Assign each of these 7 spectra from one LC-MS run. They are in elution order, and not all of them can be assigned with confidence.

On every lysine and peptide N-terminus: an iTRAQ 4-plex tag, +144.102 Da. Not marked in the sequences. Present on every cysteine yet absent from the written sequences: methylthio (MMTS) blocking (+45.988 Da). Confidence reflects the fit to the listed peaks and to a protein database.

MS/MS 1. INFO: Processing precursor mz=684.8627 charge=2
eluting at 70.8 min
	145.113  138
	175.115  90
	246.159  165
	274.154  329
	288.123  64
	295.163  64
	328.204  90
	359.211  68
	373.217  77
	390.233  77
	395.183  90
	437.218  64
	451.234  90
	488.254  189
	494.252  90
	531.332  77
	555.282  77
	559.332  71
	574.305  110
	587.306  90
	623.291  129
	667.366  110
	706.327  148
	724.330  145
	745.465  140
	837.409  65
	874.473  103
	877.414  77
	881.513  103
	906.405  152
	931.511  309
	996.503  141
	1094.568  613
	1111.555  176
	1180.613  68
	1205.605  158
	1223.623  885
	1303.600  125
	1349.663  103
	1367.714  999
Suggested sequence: IDDVLNVSGHR 0.80; alternatively EYGETLSVAVR with an M+1 precursor 0.15
Interpreted peaks, taking the likeliest candidate:
- 175.12: y(1)
- 555.28: y(5)
- 996.50: y(9)
- 1111.56: y(10)
- 373.22: b(2)
- 488.25: b(3)
- 587.31: b(4)

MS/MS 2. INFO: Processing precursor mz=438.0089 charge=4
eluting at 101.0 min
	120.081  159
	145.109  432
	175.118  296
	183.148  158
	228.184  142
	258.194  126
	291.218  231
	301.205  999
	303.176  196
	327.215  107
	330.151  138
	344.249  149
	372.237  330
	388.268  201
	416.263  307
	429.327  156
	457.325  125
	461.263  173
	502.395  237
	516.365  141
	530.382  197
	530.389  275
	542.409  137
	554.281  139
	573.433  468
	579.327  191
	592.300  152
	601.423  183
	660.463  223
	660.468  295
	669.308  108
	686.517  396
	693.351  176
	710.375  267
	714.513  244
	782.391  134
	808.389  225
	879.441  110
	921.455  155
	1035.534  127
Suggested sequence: IKAIPLDTMFRR 0.99
Chemical formula: C74[13C]6H137N21[15N]2O18S; Precursor error: -17.7 ppm; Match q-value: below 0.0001; Protein's organism: Acidithiobacillus ferrooxidans; Order taken from the database: P5-D7, T8-R11
Interpreted peaks:
- 175.12: y(1)
- 710.38: y(5)
- 1035.53: y(8)
- 258.19: b(1)
- 530.39: b(2)
- 601.42: b(3)
- 714.51: b(4)
- 461.26: y(3)-NH3
- 592.30: y(4)-NH3
- 693.35: y(5)-NH3
- 808.39: y(6)-NH3
- 921.46: y(7)-NH3
- 502.40: a(2)
- 573.43: a(3)
- 686.52: a(4)
- 457.33: int KAI
- 120.08: Imm-F
- 145.11: tag ion

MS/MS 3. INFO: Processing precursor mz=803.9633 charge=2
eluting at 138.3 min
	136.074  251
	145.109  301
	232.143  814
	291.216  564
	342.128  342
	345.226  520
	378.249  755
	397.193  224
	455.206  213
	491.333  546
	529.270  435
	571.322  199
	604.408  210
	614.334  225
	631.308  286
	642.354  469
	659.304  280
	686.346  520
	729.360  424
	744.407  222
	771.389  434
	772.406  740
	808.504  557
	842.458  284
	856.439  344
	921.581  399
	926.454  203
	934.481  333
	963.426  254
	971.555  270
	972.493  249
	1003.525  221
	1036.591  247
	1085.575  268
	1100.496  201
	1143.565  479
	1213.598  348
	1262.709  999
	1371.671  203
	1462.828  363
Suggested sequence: SLPEDLGFLISK 0.99
Chemical formula: C69[13C]6H123N15[15N]2O21; Precursor error: -6.3 ppm; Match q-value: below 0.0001; Protein's organism: Acidithiobacillus ferrooxidans; Order taken from the database: P3-E4
Interpreted peaks:
- 291.22: y(1)
- 378.25: y(2)
- 491.33: y(3)
- 604.41: y(4)
- 808.50: y(6)
- 921.58: y(7)
- 1262.71: y(10)
- 232.14: b(1)
- 345.23: b(2)
- 571.32: b(4)
- 686.35: b(5)
- 856.44: b(7)
- 1003.53: b(8)
- 342.13: int PED
- 659.30: int PEDLGF
- 145.11: tag ion

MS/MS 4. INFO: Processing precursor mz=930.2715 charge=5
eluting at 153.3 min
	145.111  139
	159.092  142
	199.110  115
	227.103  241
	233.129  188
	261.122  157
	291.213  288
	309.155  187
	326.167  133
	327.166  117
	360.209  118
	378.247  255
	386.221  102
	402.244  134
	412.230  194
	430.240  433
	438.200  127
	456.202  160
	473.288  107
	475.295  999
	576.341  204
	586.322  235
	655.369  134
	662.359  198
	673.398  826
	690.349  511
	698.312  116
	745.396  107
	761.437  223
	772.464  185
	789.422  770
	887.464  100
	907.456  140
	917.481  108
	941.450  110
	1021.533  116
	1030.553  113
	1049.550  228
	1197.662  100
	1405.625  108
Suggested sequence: SPTPYVPYPAGTEPEVVGPNDNYAAEAKEPFIWVPTPSK 0.90
Chemical formula: C208[13C]9H320N47[15N]3O63; Precursor error: -8.1 ppm; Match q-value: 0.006; Protein's organism: Acidithiobacillus ferrooxidans; Order taken from the database: S1-T3, P4-Y5, P7-Y8, P9-W33
Interpreted peaks:
- 291.21: y(1)
- 378.25: y(2)
- 475.30: y(3)
- 576.34: y(4)
- 673.40: y(5)
- 772.46: y(6)
- 430.24: b(3)
- 690.35: b(5)
- 789.42: b(6)
- 1049.55: b(8)
- 412.23: b(3)-H2O
- 402.24: a(3)
- 662.36: a(5)
- 227.10: int EP
- 233.13: int PY-CO
- 261.12: int PY
- 326.17: int PEV
- 327.17: int PAGT
- 159.09: Imm-W

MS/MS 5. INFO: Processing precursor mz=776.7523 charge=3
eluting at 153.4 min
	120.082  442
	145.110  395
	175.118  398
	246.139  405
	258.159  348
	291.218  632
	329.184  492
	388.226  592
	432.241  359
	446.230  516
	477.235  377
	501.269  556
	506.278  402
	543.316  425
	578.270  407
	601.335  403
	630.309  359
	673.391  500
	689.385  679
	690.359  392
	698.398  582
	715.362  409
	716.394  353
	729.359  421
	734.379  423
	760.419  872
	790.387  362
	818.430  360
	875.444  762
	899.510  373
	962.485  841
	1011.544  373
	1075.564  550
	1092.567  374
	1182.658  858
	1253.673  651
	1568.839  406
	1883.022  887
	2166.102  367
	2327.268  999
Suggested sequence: SVDLRPLQEALSDAGLSSLGR 0.90
Chemical formula: C96[13C]3H170N29[15N]O34; Precursor error: -9.3 ppm; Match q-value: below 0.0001; Protein's organism: Acidithiobacillus ferrooxidans; Order taken from the database: S1-D3, L4-E9, G15-G20
Interpreted peaks:
- 175.12: y(1)
- 689.39: y(7)
- 760.42: y(8)
- 875.44: y(9)
- 962.49: y(10)
- 1075.56: y(11)
- 1883.02: y(18)
- 446.23: b(3)
- 1182.66: b(9)
- 1253.67: b(10)
- 1568.84: b(13)
- 501.27: y(5)-H2O
- 698.40: b(5)-NH3

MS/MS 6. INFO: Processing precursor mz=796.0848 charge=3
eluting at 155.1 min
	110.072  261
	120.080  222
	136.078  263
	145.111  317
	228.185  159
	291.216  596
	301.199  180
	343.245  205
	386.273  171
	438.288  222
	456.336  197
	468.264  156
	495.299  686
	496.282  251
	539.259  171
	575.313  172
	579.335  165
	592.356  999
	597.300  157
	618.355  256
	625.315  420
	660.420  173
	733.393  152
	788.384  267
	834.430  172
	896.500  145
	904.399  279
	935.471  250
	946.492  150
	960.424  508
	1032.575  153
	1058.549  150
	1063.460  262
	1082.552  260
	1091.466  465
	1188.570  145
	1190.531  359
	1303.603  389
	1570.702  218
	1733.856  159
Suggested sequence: VVIFGAGTGNPFFTTDTAASLR 0.90
Chemical formula: C106[13C]3H168N27[15N]O32; Precursor error: -5.2 ppm; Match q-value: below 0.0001; Protein's organism: Acidithiobacillus ferrooxidans; Order taken from the database: V1-V2, F4-G5, A6-F12, T17-R22
Interpreted peaks:
- 618.36: y(6)
- 733.39: y(7)
- 834.43: y(8)
- 935.47: y(9)
- 1082.55: y(10)
- 343.25: b(2)
- 456.34: b(3)
- 660.42: b(5)
- 120.08: Imm-F
- 145.11: tag ion

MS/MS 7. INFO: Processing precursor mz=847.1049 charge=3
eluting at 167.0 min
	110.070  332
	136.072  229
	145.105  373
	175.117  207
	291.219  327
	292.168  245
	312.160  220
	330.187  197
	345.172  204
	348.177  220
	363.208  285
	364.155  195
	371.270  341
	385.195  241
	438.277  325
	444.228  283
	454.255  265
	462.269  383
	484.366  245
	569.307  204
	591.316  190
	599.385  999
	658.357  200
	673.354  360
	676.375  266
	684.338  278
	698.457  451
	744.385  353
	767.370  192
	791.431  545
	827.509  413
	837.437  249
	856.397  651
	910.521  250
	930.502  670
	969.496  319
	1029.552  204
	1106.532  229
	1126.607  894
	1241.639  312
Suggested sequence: FAVLTDILGDEDHLGDMDFK 0.90
Chemical formula: C108[13C]6H175N25[15N]2O36S; Precursor error: +14.7 ppm; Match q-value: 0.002; Protein's organism: Acidithiobacillus ferrooxidans; Order taken from the database: F1-A2, V3-D6, I7-D12, G15-D16, M17-D18
Interpreted peaks:
- 291.22: y(1)
- 438.28: y(2)
- 684.34: y(4)
- 856.40: y(6)
- 969.50: y(7)
- 1106.53: y(8)
- 363.21: b(2)
- 791.43: b(6)
- 110.07: Imm-H

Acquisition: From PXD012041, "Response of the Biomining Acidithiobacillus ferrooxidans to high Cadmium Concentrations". The material is from Acidithiobacillus ferrooxidans ATCC 53993. Recorded for this sample: strain: ATCC 53993; material: cells; itraq mix: control (114), adapted to 100 mM CdSO4 (115), 60 min shock in 75 mM CdSO4 (116). Proteolysis was carried out with trypsin. Acquisition was done on TripleTOF 5600.